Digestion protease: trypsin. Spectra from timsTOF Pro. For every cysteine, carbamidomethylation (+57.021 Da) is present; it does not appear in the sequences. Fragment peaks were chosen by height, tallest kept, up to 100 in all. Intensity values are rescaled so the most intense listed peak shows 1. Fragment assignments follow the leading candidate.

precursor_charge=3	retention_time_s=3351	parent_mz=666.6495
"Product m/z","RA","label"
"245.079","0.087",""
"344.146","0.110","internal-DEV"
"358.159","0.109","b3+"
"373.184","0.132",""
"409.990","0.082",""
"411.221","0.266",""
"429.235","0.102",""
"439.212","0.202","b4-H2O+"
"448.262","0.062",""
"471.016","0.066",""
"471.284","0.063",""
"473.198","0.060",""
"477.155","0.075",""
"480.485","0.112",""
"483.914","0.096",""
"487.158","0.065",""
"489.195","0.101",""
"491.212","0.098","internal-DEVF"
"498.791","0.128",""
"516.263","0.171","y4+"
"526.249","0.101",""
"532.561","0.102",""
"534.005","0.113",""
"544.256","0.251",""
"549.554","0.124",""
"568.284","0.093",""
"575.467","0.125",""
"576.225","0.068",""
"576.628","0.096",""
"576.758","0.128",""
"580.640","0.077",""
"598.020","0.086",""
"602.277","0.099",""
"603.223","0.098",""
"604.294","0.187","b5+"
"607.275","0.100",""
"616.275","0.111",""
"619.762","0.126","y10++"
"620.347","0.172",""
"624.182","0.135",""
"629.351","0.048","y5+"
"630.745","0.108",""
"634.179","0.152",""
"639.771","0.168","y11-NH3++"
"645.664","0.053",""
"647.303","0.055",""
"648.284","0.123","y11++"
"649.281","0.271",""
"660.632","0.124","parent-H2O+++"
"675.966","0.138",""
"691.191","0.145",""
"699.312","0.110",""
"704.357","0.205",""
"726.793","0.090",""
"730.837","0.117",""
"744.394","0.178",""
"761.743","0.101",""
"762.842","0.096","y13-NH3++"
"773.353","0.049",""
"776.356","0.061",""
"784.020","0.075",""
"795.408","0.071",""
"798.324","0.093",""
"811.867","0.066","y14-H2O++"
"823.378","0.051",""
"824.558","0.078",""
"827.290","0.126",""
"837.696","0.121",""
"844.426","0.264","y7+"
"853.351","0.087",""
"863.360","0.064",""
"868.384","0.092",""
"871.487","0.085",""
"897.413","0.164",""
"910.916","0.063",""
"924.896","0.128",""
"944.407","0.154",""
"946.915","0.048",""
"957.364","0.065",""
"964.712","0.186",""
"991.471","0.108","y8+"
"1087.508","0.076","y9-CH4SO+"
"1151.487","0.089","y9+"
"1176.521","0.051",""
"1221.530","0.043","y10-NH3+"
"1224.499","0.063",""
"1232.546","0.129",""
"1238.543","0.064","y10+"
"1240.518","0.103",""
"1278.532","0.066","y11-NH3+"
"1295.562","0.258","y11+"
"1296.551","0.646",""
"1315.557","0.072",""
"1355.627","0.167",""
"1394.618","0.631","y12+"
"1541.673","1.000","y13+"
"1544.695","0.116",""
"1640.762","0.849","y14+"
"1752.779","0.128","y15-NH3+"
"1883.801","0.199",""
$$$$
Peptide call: IDEVFVGSCM[Oxidation]TNIGHFR, 99%
Calculated mass: 1996.9135 Da
Mass error: +6.6 ppm
Bond coverage: 10 of 16
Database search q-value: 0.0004
Residues whose order the peaks leave open: I1-E3, T11-N12, G14-R17